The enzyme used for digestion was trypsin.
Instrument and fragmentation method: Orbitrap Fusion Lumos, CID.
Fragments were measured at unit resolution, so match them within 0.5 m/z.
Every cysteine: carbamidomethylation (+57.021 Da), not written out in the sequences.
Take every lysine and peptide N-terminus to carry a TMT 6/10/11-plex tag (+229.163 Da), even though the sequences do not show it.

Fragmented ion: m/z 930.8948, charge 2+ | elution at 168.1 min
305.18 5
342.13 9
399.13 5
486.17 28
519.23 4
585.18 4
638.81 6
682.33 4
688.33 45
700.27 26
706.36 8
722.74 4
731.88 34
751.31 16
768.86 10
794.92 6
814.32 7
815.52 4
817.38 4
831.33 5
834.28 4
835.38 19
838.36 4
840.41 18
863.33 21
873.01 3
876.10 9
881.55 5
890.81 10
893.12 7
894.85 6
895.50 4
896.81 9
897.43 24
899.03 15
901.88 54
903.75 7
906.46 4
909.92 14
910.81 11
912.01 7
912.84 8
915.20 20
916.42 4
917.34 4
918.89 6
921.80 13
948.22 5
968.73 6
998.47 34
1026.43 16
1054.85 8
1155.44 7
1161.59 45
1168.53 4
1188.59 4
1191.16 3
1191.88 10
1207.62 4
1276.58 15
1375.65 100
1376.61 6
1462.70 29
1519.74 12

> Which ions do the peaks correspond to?
342.13 → y2
399.13 → y3
486.17 → y4
585.18 → y5
700.27 → y6
863.33 → y7
1026.43 → y8
1155.44 → y9
706.36 → b4
835.38 → b5
998.47 → b6
1161.59 → b7
1276.58 → b8
1375.65 → b9
1462.70 → b10
1519.74 → b11
682.33 → y6-H2O
688.33 → b4-H2O
817.38 → b5-H2O
921.80 → prec-H2O++
1376.61 → b9 iso1

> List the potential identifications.
SEM(ox)IEYYDVSGCY (confidence 99%)

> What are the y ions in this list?
y2, y3, y4, y5, y6, y7, y8 and y9.

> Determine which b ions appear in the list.
b4, b5, b6, b7, b8, b9, b10 and b11.